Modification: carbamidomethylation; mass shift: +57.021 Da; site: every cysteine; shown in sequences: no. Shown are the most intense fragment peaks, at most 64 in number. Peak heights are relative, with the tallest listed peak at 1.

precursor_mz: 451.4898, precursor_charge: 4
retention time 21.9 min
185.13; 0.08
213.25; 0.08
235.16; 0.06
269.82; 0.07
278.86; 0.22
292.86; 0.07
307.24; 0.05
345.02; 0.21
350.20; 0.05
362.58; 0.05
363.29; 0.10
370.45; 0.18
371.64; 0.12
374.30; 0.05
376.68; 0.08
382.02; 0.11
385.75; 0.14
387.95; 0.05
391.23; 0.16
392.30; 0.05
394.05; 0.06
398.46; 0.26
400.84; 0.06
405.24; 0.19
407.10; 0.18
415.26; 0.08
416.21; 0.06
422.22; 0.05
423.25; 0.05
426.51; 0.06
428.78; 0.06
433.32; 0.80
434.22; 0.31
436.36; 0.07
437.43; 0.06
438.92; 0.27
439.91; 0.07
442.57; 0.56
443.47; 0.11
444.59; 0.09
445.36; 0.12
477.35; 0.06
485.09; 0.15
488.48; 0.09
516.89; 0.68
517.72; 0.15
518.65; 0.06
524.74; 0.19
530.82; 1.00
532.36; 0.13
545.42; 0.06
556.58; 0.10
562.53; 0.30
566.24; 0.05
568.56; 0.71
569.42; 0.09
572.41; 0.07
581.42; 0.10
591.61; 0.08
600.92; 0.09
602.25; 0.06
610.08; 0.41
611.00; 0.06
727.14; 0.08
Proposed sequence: VLHSFGEGVHHLDNLK selected as M+1
Confidence in the match: 0.90
Not ruled out: DGPGAAAAGAPTAGPRRPGR, 0.05
Formula: C81H124N24O23
Monoisotopic mass: 1800.9271 Da
Matched intensity: 48%
Precursor neutral mass: 1801.930 Da (M+1 peak)
Explained peaks (top candidate):
y3: 374.30
y5: 602.25
y6 2+: 370.45
y8 2+: 488.48
y9 2+: 516.89
y9 3+: 345.02
y10 2+: 581.42
y11 2+: 610.08
y11 3+: 407.10
y13 2+: 727.14
y13 3+: 485.09
y14 3+: 530.82
y15 3+: 568.56
b2: 213.25
b3: 350.20
b7 2+: 385.75
b10 2+: 532.36
b8-H2O 2+: 405.24
a2: 185.13
y7 2+ or b12 3+: 438.92
b11 2+ or y11-H2O 2+: 600.92

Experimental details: Sample from Equus caballus. Protein cleavage by trypsin. Instrument | Orbitrap Fusion. Fragment m/z values are accurate only to about 0.5.